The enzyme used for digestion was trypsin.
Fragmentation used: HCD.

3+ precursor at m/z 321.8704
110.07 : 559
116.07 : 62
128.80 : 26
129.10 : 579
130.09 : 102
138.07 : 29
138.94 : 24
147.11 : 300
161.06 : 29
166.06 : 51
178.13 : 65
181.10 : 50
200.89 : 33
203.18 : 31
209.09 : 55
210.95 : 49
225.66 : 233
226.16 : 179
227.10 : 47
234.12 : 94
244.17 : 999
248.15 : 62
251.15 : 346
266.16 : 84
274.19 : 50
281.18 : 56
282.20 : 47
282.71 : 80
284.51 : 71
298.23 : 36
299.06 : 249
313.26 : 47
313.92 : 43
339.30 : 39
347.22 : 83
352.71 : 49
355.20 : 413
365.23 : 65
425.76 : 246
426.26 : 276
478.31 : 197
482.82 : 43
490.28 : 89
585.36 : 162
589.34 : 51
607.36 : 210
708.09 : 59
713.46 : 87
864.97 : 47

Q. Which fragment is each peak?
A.
y1 +K	147.11
y2 +P	244.17
y5 +VIE	585.36
y6 +K	713.46
y7^2 +H	425.76
b2 +LH	251.15
b4 +KV	478.31
y1-18	129.10
y1-17	130.09
y2-18	226.16
y3-18	355.20
int(EP-18)	209.09
int(EP)	227.10
int(HK)	266.16
int(HKV)	365.23
imm(H)	110.07

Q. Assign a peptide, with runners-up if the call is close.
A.
1. LHKVIEPK (confidence 99%)

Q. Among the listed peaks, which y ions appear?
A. y1, y2, y5, y6 and y7.